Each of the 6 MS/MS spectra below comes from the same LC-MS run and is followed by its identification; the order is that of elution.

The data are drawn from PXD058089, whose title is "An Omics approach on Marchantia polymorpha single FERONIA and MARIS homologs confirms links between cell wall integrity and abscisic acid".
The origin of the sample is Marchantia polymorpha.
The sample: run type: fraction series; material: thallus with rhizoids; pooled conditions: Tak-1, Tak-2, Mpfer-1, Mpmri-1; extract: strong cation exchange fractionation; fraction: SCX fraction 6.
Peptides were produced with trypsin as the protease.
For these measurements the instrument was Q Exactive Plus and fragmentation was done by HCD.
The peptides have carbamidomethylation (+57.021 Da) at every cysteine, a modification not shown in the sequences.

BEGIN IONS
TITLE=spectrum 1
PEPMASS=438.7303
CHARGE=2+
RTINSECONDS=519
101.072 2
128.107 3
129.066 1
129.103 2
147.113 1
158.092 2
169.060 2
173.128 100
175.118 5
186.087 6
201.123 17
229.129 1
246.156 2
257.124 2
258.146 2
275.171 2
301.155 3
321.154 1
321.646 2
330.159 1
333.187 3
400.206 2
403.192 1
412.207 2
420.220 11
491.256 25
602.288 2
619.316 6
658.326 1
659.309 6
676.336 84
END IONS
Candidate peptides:
* SIGQASSAR (near certain)
Chemical formula: C34H61N13O14 | Intensity explained: 94% | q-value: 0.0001
Explained peaks: [(101.072, "immonium Q"), (158.092, "y1-NH3+"), (173.128, "a2+"), (175.118, "y1+"), (186.087, "int GQ"), (201.123, "b2+"), (229.129, "y2-NH3+"), (246.156, "y2+"), (257.124, "int GQA"), (258.146, "b3+"), (301.155, "y6-H2O++"), (330.159, "y7-NH3++"), (333.187, "y3+"), (403.192, "y4-NH3+"), (420.220, "y4+"), (491.256, "y5+"), (602.288, "y6-NH3+"), (619.316, "y6+"), (658.326, "y7-H2O+"), (659.309, "y7-NH3+"), (676.336, "y7+")]

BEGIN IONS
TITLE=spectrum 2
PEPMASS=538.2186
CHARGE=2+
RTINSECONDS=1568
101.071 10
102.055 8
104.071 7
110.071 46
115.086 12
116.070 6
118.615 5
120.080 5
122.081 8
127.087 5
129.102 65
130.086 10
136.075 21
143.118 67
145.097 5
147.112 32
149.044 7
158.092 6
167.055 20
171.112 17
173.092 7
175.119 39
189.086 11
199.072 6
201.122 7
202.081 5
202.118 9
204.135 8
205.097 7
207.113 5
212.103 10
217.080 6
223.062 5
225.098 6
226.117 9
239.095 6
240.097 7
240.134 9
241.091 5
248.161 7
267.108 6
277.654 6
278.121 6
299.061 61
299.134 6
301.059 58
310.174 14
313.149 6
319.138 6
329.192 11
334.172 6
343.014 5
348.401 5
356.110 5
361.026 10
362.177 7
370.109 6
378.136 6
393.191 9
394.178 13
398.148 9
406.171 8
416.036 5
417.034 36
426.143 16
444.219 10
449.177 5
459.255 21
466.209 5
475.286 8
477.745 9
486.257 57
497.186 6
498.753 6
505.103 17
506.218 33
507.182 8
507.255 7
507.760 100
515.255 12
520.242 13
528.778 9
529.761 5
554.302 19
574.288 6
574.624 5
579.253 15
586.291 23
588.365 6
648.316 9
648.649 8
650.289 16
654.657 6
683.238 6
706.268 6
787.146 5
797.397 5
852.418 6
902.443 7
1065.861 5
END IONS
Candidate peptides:
* [Acetyl]-MDHAADAM[Oxidation]R (very likely)
Chemical formula: C41H66N14O16S2 | Intensity explained: 20% | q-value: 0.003
Explained peaks: [(110.071, "immonium H"), (158.092, "y1-NH3+"), (175.119, "y1+"), (329.192, "y3-CH4SO+"), (362.177, "y7-CH4SO++"), (393.191, "y3+"), (394.178, "y7++"), (398.148, "a3+"), (426.143, "b3+"), (444.219, "y4-CH4SO+"), (497.186, "b4+"), (506.218, "prec-CH4SO++"), (515.255, "y5-CH4SO+"), (579.253, "y5+"), (586.291, "y6-CH4SO+"), (650.289, "y6+"), (683.238, "b6+")]

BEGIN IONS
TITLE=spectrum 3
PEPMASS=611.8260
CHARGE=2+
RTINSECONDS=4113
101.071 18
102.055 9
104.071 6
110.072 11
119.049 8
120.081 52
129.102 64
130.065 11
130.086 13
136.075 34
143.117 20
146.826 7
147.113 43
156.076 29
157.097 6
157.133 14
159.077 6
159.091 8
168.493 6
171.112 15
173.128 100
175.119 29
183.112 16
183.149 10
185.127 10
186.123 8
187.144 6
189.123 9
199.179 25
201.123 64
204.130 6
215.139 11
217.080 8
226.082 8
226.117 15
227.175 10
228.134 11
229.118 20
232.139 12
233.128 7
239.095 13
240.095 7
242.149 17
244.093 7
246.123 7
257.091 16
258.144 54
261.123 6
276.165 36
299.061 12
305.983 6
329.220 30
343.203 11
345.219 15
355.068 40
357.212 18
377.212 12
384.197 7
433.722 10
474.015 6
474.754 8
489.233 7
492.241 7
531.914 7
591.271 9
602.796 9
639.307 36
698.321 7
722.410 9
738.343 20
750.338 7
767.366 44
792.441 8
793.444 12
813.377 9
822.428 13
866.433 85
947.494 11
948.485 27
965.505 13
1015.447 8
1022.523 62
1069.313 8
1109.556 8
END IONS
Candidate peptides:
* SLGVVQFDTTR (near certain)
Chemical formula: C53H87N15O18 | Intensity explained: 55% | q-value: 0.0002
Explained peaks: [(101.071, "immonium Q"), (120.081, "immonium F"), (129.102, "int GV-CO"), (143.117, "int LG-CO"), (157.097, "int GV"), (171.112, "int LG"), (173.128, "a2+"), (175.119, "y1+"), (183.112, "b2-H2O+"), (201.123, "b2+"), (217.080, "int DT"), (228.134, "int VQ"), (258.144, "b3+"), (276.165, "y2+"), (329.220, "a4+"), (357.212, "b4+"), (377.212, "y3+"), (433.722, "y7++"), (492.241, "y4+"), (639.307, "y5+"), (750.338, "y6-NH3+"), (767.366, "y6+"), (866.433, "y7+"), (948.485, "y8-NH3+"), (965.505, "y8+"), (1022.523, "y9+")]

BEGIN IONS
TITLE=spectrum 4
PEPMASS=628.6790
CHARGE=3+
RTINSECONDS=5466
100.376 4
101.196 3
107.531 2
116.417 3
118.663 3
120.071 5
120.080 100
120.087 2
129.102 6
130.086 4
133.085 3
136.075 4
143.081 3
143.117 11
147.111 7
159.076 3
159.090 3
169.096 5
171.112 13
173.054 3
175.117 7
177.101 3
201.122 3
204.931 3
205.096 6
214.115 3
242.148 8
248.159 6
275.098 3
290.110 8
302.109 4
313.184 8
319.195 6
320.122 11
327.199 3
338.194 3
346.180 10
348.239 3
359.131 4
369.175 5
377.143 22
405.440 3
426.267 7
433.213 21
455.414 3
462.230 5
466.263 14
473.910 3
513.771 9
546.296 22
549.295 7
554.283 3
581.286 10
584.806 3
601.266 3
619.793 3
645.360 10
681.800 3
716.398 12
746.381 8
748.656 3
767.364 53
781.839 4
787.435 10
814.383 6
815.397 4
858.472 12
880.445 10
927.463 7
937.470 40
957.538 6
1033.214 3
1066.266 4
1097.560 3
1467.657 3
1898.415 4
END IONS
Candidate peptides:
* VAAAIADSDIVAAAVLSGNR (near certain)
Chemical formula: C80H138N24O28 | Intensity explained: 28% | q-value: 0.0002
Explained peaks: [(143.117, "a2+"), (171.112, "b2+"), (175.117, "y1+"), (214.115, "int AAA"), (242.148, "b3+"), (313.184, "b4+"), (327.199, "int AAAI"), (346.180, "y3+"), (426.267, "b5+"), (433.213, "y4+"), (546.296, "y5+"), (645.360, "y6+"), (716.398, "y7+"), (787.435, "y8+"), (814.383, "b9+"), (858.472, "y9+"), (927.463, "b10+"), (957.538, "y10+")]
Probably co-isolated: DGFGIWDFATK, 2+, precursor 628.80. Ions: y1+ 147.111, b2+ 173.054, y2+ 248.159, y3+ 319.195, b3+ 320.122, b4+ 377.143, y4+ 466.263, y5+ 581.286, y6+ 767.364, y7+ 880.445, y8+ 937.470

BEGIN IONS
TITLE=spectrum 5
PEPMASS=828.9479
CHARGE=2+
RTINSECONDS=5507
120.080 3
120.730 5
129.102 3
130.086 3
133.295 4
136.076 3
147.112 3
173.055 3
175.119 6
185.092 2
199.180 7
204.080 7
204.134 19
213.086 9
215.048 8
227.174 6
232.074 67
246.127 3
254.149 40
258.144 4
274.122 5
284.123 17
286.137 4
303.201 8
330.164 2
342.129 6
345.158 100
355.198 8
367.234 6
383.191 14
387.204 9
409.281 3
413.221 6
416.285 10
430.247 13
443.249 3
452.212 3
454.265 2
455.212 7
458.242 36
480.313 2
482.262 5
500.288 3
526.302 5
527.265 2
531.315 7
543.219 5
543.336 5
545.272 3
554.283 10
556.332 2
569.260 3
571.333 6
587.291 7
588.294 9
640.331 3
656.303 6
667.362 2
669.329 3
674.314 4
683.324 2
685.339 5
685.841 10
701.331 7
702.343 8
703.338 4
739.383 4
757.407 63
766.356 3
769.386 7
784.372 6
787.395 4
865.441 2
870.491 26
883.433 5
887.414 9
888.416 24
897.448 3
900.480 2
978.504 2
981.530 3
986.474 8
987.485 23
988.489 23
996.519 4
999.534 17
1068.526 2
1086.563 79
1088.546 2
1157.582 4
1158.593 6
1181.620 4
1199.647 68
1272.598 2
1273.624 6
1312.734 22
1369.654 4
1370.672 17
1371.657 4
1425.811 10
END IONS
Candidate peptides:
* ACLILSELPEDLVGK (near certain)
Chemical formula: C73H125N17O24S | Intensity explained: 60% | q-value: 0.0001
Explained peaks: [(129.102, "y1-H2O+"), (130.086, "y1-NH3+"), (147.112, "y1+"), (199.180, "int LI-CO"), (204.080, "a2+"), (204.134, "y2+"), (227.174, "int LI"), (232.074, "b2+"), (246.127, "int CL-CO"), (274.122, "int CL"), (303.201, "y3+"), (330.164, "int LSE"), (342.129, "int PED"), (345.158, "b3+"), (387.204, "int CLI"), (416.285, "y4+"), (430.247, "a4+"), (443.249, "int ILSE"), (455.212, "int LPED"), (458.242, "b4+"), (500.288, "int CLIL"), (531.315, "y5+"), (554.283, "int PEDLV"), (757.407, "y7+"), (769.386, "b7-H2O+"), (787.395, "b7+"), (870.491, "y8+"), (900.480, "b8+"), (981.530, "y9-H2O+"), (999.534, "y9+"), (1086.563, "y10+"), (1199.647, "y11+"), (1312.734, "y12+"), (1425.811, "y13+")]

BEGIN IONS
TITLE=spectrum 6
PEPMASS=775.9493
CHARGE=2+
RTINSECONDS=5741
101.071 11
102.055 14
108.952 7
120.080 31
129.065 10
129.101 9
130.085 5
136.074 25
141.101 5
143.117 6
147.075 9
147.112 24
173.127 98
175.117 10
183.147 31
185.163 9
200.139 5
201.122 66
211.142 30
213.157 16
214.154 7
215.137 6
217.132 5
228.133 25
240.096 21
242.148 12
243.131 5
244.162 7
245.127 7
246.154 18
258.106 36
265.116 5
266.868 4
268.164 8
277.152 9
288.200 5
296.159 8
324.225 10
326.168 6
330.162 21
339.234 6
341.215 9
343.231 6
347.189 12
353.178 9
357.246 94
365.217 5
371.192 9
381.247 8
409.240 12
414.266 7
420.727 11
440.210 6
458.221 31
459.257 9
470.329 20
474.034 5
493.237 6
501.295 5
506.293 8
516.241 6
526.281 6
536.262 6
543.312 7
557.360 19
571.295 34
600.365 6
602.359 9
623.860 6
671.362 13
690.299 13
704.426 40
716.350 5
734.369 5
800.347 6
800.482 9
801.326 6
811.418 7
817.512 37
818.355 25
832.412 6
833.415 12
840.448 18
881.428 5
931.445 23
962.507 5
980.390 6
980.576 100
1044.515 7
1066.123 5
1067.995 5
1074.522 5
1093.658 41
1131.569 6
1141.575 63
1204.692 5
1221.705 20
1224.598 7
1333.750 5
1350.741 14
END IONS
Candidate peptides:
* SLEQIYLFSLPIK (very likely)
Chemical formula: C75H119N15O20 | Intensity explained: 61% | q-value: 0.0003
Explained peaks: [(101.071, "immonium Q"), (102.055, "immonium E"), (120.080, "immonium F"), (129.101, "y1-H2O+"), (130.085, "y1-NH3+"), (136.074, "immonium Y"), (147.112, "y1+"), (173.127, "a2+"), (183.147, "int LP-CO"), (201.122, "b2+"), (211.142, "int LP"), (214.154, "int QI-CO"), (215.137, "int LE-CO"), (240.096, "int EQ-H2O"), (242.148, "int QI"), (243.131, "int LE"), (258.106, "int EQ"), (277.152, "int IY"), (324.225, "int LPI"), (330.162, "b3+"), (339.234, "y3-H2O+"), (353.178, "int LEQ-H2O"), (357.246, "y3+"), (371.192, "int LEQ"), (440.210, "b4-H2O+"), (458.221, "b4+"), (470.329, "y4+"), (557.360, "y5+"), (602.359, "y10-H2O++"), (704.426, "y6+"), (716.350, "b6-H2O+"), (734.369, "b6+"), (800.482, "y7-NH3+"), (817.512, "y7+"), (980.576, "y8+"), (1093.658, "y9+"), (1204.692, "y10-NH3+"), (1221.705, "y10+"), (1350.741, "y11+")]